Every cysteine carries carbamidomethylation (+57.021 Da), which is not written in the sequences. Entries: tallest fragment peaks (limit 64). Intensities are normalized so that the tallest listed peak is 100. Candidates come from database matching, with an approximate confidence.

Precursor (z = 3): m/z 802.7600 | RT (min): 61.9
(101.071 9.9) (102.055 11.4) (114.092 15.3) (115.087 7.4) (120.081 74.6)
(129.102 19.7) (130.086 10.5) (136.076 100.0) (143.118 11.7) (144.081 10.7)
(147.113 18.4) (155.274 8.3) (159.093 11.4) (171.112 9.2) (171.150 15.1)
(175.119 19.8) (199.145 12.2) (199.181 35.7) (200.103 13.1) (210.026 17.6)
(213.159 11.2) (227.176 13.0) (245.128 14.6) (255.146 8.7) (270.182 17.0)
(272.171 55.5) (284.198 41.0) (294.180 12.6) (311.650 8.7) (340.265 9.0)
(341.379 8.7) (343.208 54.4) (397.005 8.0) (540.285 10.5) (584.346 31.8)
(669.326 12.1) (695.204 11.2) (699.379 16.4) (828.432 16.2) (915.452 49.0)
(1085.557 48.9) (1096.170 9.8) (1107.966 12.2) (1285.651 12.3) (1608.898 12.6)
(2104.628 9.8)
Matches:
1. ILGLVADYYIAQ[Deamidated]GLSEDQLAPR, probability 65%
2. ILGLVADYYIAQGLSEDQLAPR selected as M+1, probability 35%
The 1 Da shift has two readings: isotope or deamidation.
Protein: Radial spoke head protein 9 homolog (RSPH9, Q9H1X1); Location: 50-71; Measured neutral mass: 2405.258 Da
Peak annotations under the best match: 136.08 Y immonium, 272.17 y2, 343.21 y3, 915.45 y8, 1085.56 y10, 284.20 b3, 199.18 a2, 584.35 y5, 175.12 y1, 270.18 internal GLV, 699.38 y6, 828.43 y7, 227.18 b2, 1285.65 y12, 143.12 internal LG-CO, 102.06 E immonium, 213.16 internal LV, 101.07 Q immonium, 171.11 internal LG, 255.15 y2-NH3

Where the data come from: Taxon: Homo sapiens. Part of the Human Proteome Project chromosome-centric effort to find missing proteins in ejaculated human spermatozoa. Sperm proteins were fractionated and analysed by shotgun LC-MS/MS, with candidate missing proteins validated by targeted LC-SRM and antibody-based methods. Sample details: material: ejaculated spermatozoa. Digested with trypsin. Fragmented using HCD.